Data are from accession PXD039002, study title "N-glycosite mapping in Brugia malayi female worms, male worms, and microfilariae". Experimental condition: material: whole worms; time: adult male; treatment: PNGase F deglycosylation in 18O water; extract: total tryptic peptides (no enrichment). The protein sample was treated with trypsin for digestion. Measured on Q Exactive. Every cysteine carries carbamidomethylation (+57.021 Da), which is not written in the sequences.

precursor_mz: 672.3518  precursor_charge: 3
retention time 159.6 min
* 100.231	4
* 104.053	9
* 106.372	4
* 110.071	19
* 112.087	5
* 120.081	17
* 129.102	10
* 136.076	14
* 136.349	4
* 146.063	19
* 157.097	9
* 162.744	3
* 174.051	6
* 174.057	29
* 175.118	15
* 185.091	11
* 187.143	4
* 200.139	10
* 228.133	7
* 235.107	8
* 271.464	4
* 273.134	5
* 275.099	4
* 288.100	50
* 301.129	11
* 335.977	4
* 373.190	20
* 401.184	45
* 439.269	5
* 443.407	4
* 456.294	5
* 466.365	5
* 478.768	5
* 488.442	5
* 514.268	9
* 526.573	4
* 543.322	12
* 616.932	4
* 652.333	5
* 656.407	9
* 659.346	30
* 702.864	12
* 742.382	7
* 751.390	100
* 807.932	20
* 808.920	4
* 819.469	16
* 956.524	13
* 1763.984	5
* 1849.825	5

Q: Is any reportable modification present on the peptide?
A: Affirmative: acetylation on the N-terminus.

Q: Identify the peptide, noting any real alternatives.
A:
#1 (+42.01)-MNLLPSPTYHYISPLAR	secure, 99%

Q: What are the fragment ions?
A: y1+ = 175.118, y4+ = 456.294, y5+ = 543.322, y6+ = 656.407, y7+ = 819.469, y8+ = 956.524, y8++ = 478.768, y11++ = 659.346, y12++ = 702.864, y13++ = 751.390, y14++ = 807.932, b1+ = 174.057, b2+ = 288.100, b3+ = 401.184, b4+ = 514.268, y4-NH3+ = 439.269, y13-H2O++ = 742.382, a1+ = 146.063, a3+ = 373.190, int PS-CO = 157.097, int PS = 185.091, int NL-CO = 200.139, int NL = 228.133, int YH-CO = 273.134, int YH = 301.129, Imm-M = 104.053, Imm-H = 110.071, Imm-R-NH3 = 112.087, Imm-Y = 136.076

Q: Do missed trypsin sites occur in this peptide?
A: Missed cleavages: none.